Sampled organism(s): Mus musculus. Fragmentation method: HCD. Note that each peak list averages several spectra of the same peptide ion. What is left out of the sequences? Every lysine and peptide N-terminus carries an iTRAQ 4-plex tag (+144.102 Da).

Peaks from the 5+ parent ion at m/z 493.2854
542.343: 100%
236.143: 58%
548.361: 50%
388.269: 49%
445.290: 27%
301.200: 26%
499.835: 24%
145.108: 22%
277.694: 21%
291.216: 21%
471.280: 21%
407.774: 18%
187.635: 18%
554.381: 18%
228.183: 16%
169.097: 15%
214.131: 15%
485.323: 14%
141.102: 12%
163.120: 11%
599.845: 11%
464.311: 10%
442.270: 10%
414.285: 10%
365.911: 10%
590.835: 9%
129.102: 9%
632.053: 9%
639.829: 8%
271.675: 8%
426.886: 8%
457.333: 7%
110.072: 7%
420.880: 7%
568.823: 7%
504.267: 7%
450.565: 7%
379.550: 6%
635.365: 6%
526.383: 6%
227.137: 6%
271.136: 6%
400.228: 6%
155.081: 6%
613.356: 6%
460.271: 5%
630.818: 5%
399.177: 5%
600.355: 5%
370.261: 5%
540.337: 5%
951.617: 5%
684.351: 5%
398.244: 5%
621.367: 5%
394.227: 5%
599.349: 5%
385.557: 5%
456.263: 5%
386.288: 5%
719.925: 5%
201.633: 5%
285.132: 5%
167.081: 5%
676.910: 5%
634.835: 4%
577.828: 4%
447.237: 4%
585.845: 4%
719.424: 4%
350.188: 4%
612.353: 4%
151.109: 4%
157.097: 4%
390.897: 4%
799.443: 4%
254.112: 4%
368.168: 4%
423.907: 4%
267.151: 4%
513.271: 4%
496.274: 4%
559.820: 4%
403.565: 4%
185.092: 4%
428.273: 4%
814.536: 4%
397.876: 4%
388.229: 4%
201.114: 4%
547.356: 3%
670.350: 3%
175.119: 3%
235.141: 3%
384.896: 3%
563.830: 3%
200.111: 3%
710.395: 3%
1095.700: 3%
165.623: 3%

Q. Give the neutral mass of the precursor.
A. 2461.391 Da, calculated as (m/z − 1.00728) × 5.

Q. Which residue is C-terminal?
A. Lysine, written K.

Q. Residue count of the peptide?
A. 18 residues in total.

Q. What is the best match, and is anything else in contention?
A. RTS(ph)PSKPSSAPALKPGPK
Confidence in the match: 98%
Close rivals: none found

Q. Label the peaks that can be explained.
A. 291.216 (y1 +K); 388.269 (y2 +P); 445.290 (y3 +G); 542.343 (y4 +P); 271.675 (y4++); 814.536 (y5 +K); 407.774 (y5++); 464.311 (y6++ +L); 499.835 (y7++ +A); 548.361 (y8++ +P); 365.911 (y8+++); 632.053 (y15+++); 151.109 (b1++ +R); 201.633 (b2++ +T); 285.132 (b3++ +S(ph)); 513.271 (b6++ +PSK); 684.351 (b10++); 370.261 (y2-H2O); 471.280 (b3-H3PO4); 236.143 (b3-H3PO4++); 368.168 (b5-H2O++); 504.267 (b6-H2O++); 599.845 (b9-H3PO4++); 639.829 (b9-H2O++); 635.365 (b10-H3PO4++); 141.102 (internal-AP-CO); 155.081 (internal-PG); 157.097 (internal-PS-CO); 167.081 (internal-PS-H2O); 169.097 (internal-AP); 185.092 (internal-PS); 386.288 (internal-LK); 457.333 (internal-ALK); 554.381 (internal-PALK); 145.108 (cleaved tag); 600.355 (b9-H3PO4++ iso1)

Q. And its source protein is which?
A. Microtubule-associated protein 4 (Map4, P27546), residues 758 to 775.

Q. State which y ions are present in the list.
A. y1, y2, y3, y4, y5, y6, y7, y8 and y15.

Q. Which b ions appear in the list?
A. b1, b2, b3, b6 and b10.

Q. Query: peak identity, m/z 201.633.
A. The identity of the m/z 201.633 peak is b2++: the first 2 residues (RT), charge 2+.